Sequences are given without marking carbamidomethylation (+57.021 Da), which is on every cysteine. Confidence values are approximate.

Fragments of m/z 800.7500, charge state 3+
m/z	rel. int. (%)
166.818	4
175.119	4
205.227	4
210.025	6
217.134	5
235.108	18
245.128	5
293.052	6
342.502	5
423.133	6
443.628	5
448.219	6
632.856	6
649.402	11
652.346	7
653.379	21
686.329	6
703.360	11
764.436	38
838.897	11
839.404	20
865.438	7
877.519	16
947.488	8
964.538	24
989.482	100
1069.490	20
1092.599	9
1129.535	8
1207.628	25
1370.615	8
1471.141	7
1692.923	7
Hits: {"KAPMFQPFFVDQSIDFLTLR": 0.90}
PTMs: none
Elemental formula: C114H170N26O29S
Calculated monoisotopic mass: 2399.2348 Da
Share of listed intensity explained: 34%
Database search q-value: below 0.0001
From protein: VWFA domain-containing protein (hrg-11.4, A0A1X7RBP4)
Taxon: Caenorhabditis elegans
Observed mass: 2399.228 Da
Residues whose order the peaks leave open: K1-Q6, P7-F8, F9-V10, F16-L19
Fragment matches: 175.12: y1, 649.40: y5, 686.33: b6-NH3, 703.36: b6, 764.44: y6, 877.52: y7, 947.49: b8, 964.54: y8, 1092.60: y9, 1207.63: y10

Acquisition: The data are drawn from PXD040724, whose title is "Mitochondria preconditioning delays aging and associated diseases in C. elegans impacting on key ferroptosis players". The sample was sourced from Caenorhabditis elegans. The sample: material: whole worms; extract: tryptic digest of worm lysate. The peptides result from digestion with trypsin. Instrument used: Q Exactive.